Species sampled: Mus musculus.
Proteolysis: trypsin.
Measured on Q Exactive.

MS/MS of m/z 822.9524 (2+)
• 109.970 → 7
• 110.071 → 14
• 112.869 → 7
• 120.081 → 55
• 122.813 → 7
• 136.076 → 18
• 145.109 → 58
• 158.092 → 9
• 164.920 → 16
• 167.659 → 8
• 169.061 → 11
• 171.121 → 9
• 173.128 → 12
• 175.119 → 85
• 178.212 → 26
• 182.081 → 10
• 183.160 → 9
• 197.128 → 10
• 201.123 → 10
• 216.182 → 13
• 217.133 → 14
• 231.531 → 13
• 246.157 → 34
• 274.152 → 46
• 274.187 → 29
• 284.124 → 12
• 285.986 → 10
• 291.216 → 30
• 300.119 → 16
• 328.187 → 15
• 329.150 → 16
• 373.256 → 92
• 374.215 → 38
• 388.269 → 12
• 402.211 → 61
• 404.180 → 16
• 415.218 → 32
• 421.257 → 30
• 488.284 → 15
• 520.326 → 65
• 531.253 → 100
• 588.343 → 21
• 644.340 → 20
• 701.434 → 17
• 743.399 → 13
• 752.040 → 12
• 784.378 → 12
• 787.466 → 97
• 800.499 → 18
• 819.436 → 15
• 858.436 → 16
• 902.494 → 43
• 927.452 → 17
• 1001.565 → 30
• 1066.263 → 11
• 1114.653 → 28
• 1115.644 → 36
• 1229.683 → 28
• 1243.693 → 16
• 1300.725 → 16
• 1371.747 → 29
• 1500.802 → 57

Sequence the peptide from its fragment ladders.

The precursor appears at m/z 822.9524 with charge 2+; its neutral mass is 1643.890 Da.

For the y series, read from the C-terminus and start from water plus a proton (19.018):
y1 175.119: +156.101 = R
y2 274.187: +99.068 = V
y3 373.256: +99.069 = V
y4 488.284: +115.028 = D
y 787.466: +299.182 = perhaps L/I + W (order unknown)
y 902.494: +115.028 = D
y 1001.565: +99.071 = V
y 1114.653: +113.088 = L/I
y 1243.693: +129.040 = E
y 1371.747: +128.054 = perhaps Q, or A + G (order unknown)
MH+ exceeds the last y ion by 273.15, corresponding to E with the terminal +144.10

b series read N-terminus first; origin at a proton (1.007):
b1 274.152: +273.145 = E with the terminal +144.10
b 402.211: +128.059 = perhaps Q, or A + G (order unknown)
b 531.253: +129.042 = E
b 644.340: +113.087 = L/I
b 743.399: +99.059 = V
b 858.436: +115.037 = D

These steps get as far as [iTRAQ4plex]-E(128.059 Da)ELVD(299.182 Da)DVVR, leaving the gaps open. Read L as L or I.

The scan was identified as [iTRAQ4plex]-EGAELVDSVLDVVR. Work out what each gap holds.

- GA: calculated 128.059, observed 128.059
- SVL: calculated 299.185, observed 299.182
Its calculated mass is 1643.885 Da, and the precursor gives 1643.890.

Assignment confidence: high
Peak assignments: intact tag (145.109); y1-NH3 (158.092); y1 (175.119); a1 (246.157); b1 (274.152); y2 (274.187); internal LVD (328.187); y3 (373.256); a3 (374.215); b3 (402.211); internal LVDS (415.218); y4 (488.284); b4 (531.253); b5 (644.340); b6 (743.399); y7 (787.466); b7 (858.436); y8 (902.494); b8-H2O (927.452); y9 (1001.565); y10 (1114.653); y11 (1243.693); y13 (1371.747)